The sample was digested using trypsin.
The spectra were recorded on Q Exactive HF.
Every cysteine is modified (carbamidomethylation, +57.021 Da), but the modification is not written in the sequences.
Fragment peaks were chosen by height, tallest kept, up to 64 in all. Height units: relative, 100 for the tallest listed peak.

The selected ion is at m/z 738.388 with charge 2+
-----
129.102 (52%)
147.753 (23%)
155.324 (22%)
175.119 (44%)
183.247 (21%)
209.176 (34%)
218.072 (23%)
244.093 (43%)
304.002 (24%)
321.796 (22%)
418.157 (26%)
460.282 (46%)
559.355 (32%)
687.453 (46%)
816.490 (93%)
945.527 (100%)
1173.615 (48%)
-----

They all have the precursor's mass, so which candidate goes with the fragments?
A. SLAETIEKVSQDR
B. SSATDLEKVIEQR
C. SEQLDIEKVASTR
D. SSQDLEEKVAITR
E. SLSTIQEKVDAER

D; SSQDLEEKVAITR. Ion matches (b and y): 1 for A, 2 for B, 1 for C, 7 for D and 1 for E.

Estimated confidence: 99%
Matched peaks: 175.119 (y1); 460.282 (y4); 559.355 (y5); 687.453 (y6); 816.490 (y7); 945.527 (y8); 418.157 (b4); 244.093 (int(QD))